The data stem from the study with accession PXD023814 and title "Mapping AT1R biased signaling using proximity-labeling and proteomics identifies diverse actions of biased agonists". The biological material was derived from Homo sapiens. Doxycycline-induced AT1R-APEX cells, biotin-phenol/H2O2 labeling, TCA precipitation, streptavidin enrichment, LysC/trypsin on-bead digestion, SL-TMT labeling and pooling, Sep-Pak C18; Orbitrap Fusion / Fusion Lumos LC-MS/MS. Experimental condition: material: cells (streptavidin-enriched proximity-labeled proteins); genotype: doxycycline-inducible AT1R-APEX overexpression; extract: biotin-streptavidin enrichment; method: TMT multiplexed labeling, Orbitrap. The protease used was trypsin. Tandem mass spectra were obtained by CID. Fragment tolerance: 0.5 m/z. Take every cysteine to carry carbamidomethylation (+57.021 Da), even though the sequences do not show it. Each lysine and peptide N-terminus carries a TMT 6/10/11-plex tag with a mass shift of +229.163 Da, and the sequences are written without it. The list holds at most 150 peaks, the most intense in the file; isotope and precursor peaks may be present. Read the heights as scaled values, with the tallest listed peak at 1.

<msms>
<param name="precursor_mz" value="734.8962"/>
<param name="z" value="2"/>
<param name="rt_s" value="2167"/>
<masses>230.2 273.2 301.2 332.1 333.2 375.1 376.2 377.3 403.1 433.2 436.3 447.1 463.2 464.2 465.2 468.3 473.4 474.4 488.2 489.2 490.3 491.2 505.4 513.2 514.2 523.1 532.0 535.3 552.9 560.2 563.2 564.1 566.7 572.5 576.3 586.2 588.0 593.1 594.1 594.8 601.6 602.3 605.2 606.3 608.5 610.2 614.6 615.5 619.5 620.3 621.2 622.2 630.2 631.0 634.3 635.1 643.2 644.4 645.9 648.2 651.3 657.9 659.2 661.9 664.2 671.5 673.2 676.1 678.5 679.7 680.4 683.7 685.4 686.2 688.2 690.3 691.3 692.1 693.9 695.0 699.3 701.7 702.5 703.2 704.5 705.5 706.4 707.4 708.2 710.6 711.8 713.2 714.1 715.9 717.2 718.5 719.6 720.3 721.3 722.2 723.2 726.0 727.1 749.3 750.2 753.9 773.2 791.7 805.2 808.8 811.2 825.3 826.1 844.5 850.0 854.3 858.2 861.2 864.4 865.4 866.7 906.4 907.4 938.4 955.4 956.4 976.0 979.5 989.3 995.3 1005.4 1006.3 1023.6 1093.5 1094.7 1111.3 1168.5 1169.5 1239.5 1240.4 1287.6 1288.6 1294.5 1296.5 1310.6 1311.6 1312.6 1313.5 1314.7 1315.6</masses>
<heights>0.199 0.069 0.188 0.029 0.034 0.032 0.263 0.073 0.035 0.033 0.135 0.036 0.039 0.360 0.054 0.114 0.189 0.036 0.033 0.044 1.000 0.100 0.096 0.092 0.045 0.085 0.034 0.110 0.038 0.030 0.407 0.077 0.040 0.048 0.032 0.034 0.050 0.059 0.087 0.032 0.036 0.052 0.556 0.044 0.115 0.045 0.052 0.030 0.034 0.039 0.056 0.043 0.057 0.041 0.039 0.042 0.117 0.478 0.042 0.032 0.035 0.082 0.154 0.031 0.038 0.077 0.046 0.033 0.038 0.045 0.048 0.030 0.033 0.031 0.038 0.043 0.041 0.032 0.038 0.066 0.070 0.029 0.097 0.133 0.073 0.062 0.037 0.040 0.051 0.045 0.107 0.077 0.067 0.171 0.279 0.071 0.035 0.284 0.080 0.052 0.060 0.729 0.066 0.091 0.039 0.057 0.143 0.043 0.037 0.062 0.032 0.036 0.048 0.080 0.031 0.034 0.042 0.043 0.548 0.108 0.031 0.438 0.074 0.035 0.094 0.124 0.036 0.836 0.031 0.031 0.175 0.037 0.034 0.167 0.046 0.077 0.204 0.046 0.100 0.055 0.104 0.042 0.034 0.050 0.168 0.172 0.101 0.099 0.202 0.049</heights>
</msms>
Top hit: AYVWDN[Deamidated]NK
Confidence in the match: 0.98
Modified residues: deamidation on N6; Calculated monoisotopic mass: 1467.7764 Da; Precursor mass error: +1.0 ppm; Cleavages seen: 7 of 7; Organism: Homo sapiens; Neutral mass: 1467.778 Da; Residues the ladder does not order: none
Fragment matches: 490.3 -> y2, 979.5 -> b6, 726.0 -> precursor-H2O++, 605.2 -> y3, 864.4 -> b5, 906.4 -> y5, 563.2 -> b3, 464.2 -> b2, 720.3 -> y4, 376.2 -> y1, 1168.5 -> y7, 301.2 -> b1, 1005.4 -> y6, 1093.5 -> b7, 436.3 -> a2, 535.3 -> a3, 865.4 -> b5 M+1, 491.2 -> y2 M+1, 749.3 -> b4, 721.3 -> y4 M+1, 564.1 -> b3 M+1, 907.4 -> y5 M+1, 377.3 -> y1 M+1, 273.2 -> a1, 465.2 -> b2 M+1, 1169.5 -> y7 M+1, 606.3 -> y3 M+1, 750.2 -> b4 M+1, 1006.3 -> y6 M+1